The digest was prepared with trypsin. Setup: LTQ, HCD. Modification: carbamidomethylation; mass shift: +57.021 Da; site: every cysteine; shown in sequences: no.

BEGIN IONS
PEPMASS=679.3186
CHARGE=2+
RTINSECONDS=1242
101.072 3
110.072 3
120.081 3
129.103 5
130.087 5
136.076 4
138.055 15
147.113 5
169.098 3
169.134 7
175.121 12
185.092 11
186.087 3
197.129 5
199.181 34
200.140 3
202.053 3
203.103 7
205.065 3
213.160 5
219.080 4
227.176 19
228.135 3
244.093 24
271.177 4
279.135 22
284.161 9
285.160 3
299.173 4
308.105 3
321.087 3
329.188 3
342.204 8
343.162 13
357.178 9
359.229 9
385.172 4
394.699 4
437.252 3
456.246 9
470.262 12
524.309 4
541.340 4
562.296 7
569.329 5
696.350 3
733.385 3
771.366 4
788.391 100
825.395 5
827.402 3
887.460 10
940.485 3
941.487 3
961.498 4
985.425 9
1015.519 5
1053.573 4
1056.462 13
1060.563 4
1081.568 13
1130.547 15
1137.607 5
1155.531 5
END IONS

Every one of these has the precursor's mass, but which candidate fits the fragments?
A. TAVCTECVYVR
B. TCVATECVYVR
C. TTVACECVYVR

TTVACECVYVR, labeled C. b and y ions matched: 4 for A, 4 for B and 8 for C.

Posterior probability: 0.99
Peak labels: 1056.462 -> y8, 175.121 -> y1, 185.092 -> b2-H2O, 284.161 -> b3-H2O, 985.425 -> y7, 203.103 -> b2, 825.395 -> y6, 1155.531 -> y9, 136.076 -> immonium Y, 696.350 -> y5, 437.252 -> y3
Looks chimeric with: GGAIVEVSSVNQAK [z=2] - 147.113 -> y1, 186.087 -> b3, 299.173 -> b4, 733.385 -> y7, 961.498 -> y9, 1060.563 -> y10